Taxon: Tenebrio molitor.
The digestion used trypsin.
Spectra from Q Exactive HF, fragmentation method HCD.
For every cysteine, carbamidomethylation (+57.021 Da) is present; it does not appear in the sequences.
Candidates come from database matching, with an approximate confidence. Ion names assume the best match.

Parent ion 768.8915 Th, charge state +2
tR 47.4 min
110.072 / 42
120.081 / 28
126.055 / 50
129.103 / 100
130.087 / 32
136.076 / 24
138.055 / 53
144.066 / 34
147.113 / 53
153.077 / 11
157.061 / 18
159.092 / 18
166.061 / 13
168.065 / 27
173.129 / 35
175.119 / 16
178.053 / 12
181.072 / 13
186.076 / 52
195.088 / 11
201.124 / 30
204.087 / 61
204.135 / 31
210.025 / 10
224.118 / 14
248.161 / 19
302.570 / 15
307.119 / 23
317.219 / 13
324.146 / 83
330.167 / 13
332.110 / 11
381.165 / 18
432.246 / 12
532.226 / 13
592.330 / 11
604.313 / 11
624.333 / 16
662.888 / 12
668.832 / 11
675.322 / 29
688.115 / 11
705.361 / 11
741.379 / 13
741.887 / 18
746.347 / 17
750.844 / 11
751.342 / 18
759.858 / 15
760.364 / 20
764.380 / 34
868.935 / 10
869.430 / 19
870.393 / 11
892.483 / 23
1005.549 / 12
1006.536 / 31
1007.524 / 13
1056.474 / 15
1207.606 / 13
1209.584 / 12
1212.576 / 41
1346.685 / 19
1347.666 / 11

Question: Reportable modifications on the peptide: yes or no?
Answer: No.

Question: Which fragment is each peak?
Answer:
* 147.113 = y1+
* 592.330 = y6+
* 764.380 = y8+
* 892.483 = y9+
* 1005.549 = y10+
* 1207.606 = y12+
* 604.313 = y12++
* 668.832 = y13++
* 201.124 = b2+
* 330.167 = b3+
* 532.226 = b5+
* 129.103 = y1-H2O+
* 130.087 = y1-NH3+
* 173.129 = a2+
* 332.110 = int. ESD

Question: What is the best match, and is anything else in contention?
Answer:
1) SLESDIKGDTSGTVK, probability 99%

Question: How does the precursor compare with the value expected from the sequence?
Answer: Theoretical m/z = 768.8912, thus error = +0.4 ppm.

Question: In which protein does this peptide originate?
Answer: Annexin (GEV33_014178, A0A8J6H5R1), residues 1426 to 1440.

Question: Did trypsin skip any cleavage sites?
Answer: The missed-cleavage count is 1, with no cut after K7.

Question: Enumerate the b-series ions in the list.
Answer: b2, b3 and b5.